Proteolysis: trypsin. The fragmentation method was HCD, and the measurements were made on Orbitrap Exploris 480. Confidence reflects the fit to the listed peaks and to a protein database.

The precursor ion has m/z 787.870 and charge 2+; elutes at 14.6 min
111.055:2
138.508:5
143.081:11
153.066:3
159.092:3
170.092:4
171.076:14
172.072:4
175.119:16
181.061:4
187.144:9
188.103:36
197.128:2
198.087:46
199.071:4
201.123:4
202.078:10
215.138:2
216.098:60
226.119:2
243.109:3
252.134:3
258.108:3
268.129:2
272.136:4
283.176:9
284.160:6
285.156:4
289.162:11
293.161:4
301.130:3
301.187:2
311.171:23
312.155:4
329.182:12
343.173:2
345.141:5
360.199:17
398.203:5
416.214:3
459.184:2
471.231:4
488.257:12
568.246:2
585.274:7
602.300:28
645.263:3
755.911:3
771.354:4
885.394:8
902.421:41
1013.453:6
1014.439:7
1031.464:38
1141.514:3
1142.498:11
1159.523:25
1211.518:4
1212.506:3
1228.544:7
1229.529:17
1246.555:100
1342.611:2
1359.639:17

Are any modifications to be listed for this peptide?
No reportable modification.

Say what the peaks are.
- imm W, 159.092
- y1+, 175.119
- int. TI-CO, 187.144
- a2+, 188.103
- int. TI-H2O, 197.128
- b2-H2O+, 198.087
- b2-NH3+, 199.071
- int. IS, 201.123
- int. TI, 215.138
- b2+, 216.098
- int. NQ, 243.109
- int. QE, 258.108
- y2-NH3+, 272.136
- y2+, 289.162
- int. NW, 301.130
- a3+, 301.187
- b3-H2O+, 311.171
- b3-NH3+, 312.155
- b3+, 329.182
- y3-NH3+, 343.173
- int. SQE, 345.141
- y3+, 360.199
- b4-H2O+, 398.203
- b4+, 416.214
- int. SQEN, 459.184
- y4-NH3+, 471.231
- y4+, 488.257
- y5-NH3+, 585.274
- y5+, 602.300
- y6-NH3+, 771.354
- y7-NH3+, 885.394
- y7+, 902.421
- y8-H2O+, 1013.453
- y8-NH3+, 1014.439
- y8+, 1031.464
- y9-H2O+, 1141.514
- y9-NH3+, 1142.498
- y9+, 1159.523
- y10-H2O+, 1228.544
- y10-NH3+, 1229.529
- y10+, 1246.555
- y11-NH3+, 1342.611
- y11+, 1359.639

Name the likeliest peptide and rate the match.
NTISQENWNQANR
How sure: very high